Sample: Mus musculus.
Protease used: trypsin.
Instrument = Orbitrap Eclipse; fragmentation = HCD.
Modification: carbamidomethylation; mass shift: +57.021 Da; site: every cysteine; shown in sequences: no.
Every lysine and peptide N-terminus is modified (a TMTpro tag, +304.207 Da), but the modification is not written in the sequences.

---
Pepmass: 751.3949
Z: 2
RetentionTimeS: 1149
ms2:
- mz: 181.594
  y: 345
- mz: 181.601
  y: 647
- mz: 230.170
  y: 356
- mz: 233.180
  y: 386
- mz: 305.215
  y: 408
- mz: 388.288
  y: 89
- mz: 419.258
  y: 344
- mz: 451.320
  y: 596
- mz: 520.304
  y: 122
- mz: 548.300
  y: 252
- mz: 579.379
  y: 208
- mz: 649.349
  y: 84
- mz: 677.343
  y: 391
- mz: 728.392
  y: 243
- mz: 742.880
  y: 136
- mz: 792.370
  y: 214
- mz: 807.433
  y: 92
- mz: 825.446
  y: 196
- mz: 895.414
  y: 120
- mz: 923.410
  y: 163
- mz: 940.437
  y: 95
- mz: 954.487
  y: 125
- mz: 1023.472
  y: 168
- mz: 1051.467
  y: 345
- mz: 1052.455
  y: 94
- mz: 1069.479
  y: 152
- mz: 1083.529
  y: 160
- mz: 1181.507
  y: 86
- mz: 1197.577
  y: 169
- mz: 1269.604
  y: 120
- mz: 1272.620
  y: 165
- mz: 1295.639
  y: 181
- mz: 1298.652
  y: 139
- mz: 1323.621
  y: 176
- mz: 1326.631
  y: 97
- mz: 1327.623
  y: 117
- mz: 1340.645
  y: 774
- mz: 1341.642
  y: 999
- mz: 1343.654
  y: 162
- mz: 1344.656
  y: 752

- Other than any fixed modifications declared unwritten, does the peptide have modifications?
  Yes. Reportable: formylation on S4.

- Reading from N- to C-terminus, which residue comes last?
  Lysine, K.

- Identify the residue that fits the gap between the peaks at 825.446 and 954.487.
  Gap 129.041: glutamate (E), residue mass 129.043.

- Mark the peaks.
  451.320 = y1 | 305.215 = cleaved tag | 677.343 = b3 | 1051.467 = b6 | 419.258 = b1 | 548.300 = b2 | 792.370 = b4 | 579.379 = y2 | 825.446 = y4 | 1023.472 = a6 | 923.410 = b5 | 1083.529 = y6 | 742.880 = p-17^2 | 954.487 = y5 | 520.304 = a2 | 895.414 = a5 | 1052.455 = b6 iso1 | 807.433 = y4-18 | 649.349 = a3

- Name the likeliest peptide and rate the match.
  #1 NEES(fo)MQK [90%]

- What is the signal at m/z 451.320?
  m/z 451.320 is identified as y1, representing the last residue (K), charge 1+.

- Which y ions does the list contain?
  y1, y2, y4, y5 and y6.

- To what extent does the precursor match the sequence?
  The calculated m/z is 751.3942, so the error is +0.9 ppm.